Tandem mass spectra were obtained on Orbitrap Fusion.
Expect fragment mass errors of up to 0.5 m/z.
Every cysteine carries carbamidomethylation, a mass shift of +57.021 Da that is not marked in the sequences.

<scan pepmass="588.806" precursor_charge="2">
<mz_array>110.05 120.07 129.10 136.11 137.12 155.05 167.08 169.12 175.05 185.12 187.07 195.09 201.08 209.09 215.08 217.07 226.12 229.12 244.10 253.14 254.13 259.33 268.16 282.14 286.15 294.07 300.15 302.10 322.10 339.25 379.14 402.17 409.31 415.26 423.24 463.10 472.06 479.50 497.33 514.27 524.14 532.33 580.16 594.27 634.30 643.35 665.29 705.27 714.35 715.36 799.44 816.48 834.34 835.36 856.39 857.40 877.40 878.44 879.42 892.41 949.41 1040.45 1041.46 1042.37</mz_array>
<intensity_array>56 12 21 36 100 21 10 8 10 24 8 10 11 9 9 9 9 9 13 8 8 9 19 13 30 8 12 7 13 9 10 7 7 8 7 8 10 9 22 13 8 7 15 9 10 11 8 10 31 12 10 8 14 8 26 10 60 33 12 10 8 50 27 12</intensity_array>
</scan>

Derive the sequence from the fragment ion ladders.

The neutral mass of the precursor (m/z 588.806, 2+) is 1175.597 Da.

y-ion series, C-terminus onward, starting at 19.018 (water plus a proton):
y 185.12: +166.10 = an unread stretch
y 286.15: +101.03 = T
y 415.26: +129.11 = E
y 514.27: +99.01 = V
y 643.35: +129.08 = E
y 714.35: +71.00 = A
y 877.40: +163.05 = Y
y 1040.45: +163.05 = Y
The last y ion falls 136.15 short of MH+, which corresponds to an unread stretch

We read the b series from the N-terminus, starting from a proton (1.007):
b2 300.15: +299.14 = a gap that fits L/I + W (order open)
b3 463.10: +162.95 = Y

From these steps alone: <gap 136.15>YYAEVET<gap 166.10>.

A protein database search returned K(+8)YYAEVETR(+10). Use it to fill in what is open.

The gap of 136.15 is K(+8), calculated 136.109.
The gap of 166.10 is R(+10), calculated 166.109.
The peptide's calculated mass is 1175.594 Da.

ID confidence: 0.99
Matched peaks: y7 877.40, y8 1040.45, imm Y 136.11, y7+i 878.44, y6 714.35, y2 286.15, y8+i 1041.46, y1 185.12, y2-H2O 268.16, y4 514.27, y5^2 322.10, b2-H2O 282.14, b2 300.15, y6+i 715.36, y5 643.35, y1-H2O 167.08, y3 415.26, b3 463.10